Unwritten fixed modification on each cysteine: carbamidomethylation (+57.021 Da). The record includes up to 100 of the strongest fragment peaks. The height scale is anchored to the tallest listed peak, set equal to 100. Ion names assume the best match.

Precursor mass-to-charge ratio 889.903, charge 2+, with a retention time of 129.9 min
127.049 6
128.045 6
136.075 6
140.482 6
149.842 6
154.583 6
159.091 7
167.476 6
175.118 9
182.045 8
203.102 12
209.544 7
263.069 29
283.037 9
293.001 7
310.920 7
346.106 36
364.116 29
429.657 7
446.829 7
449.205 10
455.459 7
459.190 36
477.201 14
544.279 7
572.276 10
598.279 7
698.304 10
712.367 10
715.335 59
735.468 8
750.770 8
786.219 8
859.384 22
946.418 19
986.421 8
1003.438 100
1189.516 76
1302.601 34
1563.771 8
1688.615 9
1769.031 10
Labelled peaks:
mz,ion
1003.438,y9
1189.516,y10
715.335,y5
346.106,b3-18
459.190,b4-18
1302.601,y11
263.069,b2
364.116,b3
859.384,y7
946.418,y8
477.201,b4
698.304,y5-17
572.276,b5-18
449.205,a4
712.367,b6-64
175.118,y1
986.421,y9-17
159.091,Imm-W
Best hit: DM[+15.9949]TLLWGSGSPPCWR (very high)
Modifications: oxidation on M2
Theoretical neutral mass: 1777.7916 Da
Precursor neutral mass: 1777.791 Da
Order not fixed by the main ion series: D1-M2, G9-S10, P11-W14

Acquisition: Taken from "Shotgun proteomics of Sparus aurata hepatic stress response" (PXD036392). The sample was prepared from Sparus aurata. Sample conditions: material: liver; trial: net handling; time: 45 days. Peptides were produced with trypsin as the protease. For these measurements the instrument was Q Exactive.